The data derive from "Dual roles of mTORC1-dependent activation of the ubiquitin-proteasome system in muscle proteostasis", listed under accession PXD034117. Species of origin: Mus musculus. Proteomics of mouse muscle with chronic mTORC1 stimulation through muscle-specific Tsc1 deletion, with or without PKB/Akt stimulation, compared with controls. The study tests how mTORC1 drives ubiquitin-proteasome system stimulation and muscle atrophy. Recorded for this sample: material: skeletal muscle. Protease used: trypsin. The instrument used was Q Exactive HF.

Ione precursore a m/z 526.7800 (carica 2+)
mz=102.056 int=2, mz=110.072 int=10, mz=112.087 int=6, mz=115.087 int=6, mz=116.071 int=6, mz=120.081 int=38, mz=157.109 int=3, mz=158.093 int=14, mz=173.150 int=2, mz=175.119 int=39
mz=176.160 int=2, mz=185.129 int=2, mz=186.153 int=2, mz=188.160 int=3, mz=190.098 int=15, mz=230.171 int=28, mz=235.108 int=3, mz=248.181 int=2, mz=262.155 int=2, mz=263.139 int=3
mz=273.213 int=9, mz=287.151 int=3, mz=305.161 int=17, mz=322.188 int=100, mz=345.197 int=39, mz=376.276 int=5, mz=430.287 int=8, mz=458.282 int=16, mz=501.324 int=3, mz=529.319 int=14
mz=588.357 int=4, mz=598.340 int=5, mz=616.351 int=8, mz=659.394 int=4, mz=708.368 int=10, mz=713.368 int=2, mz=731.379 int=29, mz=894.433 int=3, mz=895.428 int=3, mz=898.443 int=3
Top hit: [TMT6plex]-DIASDFR, 0.90
Elemental formula: C43[13C]4H74N11[15N]O15; Calculated mass: 1051.5501 Da; Precursor mass error: -4.4 ppm; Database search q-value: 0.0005; From protein: Nebulin-related-anchoring protein (Nrap, Q80XB4)
Annotation: 175.119 y1 | 322.188 y2 | 708.368 y6 | 345.197 b1 | 458.282 b2 | 529.319 b3 | 616.351 b4 | 731.379 b5 | 157.109 y1-18 | 158.093 y1-17 | 305.161 y2-17 | 598.340 b4-18 | 713.368 b5-18 | 430.287 a2 | 501.324 a3 | 588.357 a4 | 185.129 internal IA | 112.087 immonium R-17 | 120.081 immonium F | 230.171 intact tag